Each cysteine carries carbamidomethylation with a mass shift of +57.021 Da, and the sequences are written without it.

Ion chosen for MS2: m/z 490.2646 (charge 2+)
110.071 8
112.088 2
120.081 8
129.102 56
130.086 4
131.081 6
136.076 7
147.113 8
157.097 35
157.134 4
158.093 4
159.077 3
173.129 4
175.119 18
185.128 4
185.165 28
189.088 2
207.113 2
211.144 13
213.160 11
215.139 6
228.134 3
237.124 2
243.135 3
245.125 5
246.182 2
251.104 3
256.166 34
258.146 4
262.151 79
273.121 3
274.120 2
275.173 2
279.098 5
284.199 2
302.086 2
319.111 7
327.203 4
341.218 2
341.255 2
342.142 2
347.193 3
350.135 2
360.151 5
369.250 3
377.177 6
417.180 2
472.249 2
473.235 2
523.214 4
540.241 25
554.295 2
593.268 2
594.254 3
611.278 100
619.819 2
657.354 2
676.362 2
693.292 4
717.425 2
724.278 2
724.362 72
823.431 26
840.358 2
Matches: {"GVVIAYDSR": "99%"}
PTMs: none
Theoretical neutral mass: 978.5134 Da
Error: +1.2 ppm
Intensity explained: 81%
Bond coverage: 7 of 8
Taxon: Dehalobacter restrictus
Stretches of unproven order: G1-V2
Identified fragments: 175.12 y1; 262.15 y2; 377.18 y3; 540.24 y4; 611.28 y5; 724.36 y6; 823.43 y7; 157.10 b2; 256.17 b3; 369.25 b4; 158.09 y1-NH3; 245.13 y2-NH3; 360.15 y3-NH3; 523.21 y4-NH3; 593.27 y5-H2O; 594.25 y5-NH3; 129.10 a2; 341.26 a4; 157.13 internal-IA-CO; 185.13 internal-IA; 185.17 internal-VI-CO; 213.16 internal-VI; 251.10 internal-YD-CO; 279.10 internal-YD; 284.20 internal-VIA; 350.14 internal-AYD; 112.09 imm R-NH3; 136.08 imm Y

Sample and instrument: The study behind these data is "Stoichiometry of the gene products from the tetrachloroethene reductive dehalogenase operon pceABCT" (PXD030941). Organism of origin: Dehalobacter restrictus. The proteins had been digested by trypsin. The measurements used Orbitrap Exploris 480 as the mass spectrometer and HCD for fragmentation.